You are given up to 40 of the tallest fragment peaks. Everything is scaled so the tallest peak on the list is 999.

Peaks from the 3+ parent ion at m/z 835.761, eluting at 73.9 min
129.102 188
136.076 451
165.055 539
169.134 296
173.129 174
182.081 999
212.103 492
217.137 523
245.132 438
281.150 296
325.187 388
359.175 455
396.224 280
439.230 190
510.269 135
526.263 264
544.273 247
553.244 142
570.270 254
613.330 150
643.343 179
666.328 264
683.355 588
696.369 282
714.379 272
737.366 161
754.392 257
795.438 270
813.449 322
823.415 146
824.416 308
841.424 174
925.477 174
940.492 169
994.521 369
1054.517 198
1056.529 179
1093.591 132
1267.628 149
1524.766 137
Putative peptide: LMNPNIASVQTNEVGLKQADTVY
Posterior probability: 0.99
Protein match: Carbamoyl-phosphate synthase [ammonia], mitochondrial (CPS1, P31327)
Taxon: Homo sapiens
Observed mass: 2504.261 Da
Explained peaks: {"y1+": 182.081, "b6+": 683.355, "a2+": 217.137, "internal NP": 212.103, "b3+": 359.175, "Y immonium": 136.076, "b2+": 245.132, "internal PNI": 325.187, "y9+": 994.521, "y7+": 824.416, "y2+": 281.150, "internal PNIA": 396.224, "b6-NH3+": 666.328, "b7+": 754.392, "b5+": 570.270, "internal NPNI": 439.230, "b8+": 841.424, "b9+": 940.492, "b7-NH3+": 737.366, "b8-H2O+": 823.415, "b5-NH3+": 553.244, "y10+": 1093.591}

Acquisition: The sample is from Homo sapiens. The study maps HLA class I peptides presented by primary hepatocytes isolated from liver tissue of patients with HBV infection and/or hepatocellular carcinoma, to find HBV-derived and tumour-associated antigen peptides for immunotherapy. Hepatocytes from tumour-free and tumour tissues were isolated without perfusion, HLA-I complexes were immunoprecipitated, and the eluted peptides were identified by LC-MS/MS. Conditions of this sample: extract: HLA-I bound peptides (immunoprecipitation). Protease treatment was omitted before the peptides were measured. The fragmentation method was HCD, and the measurements were made on Orbitrap Fusion Lumos.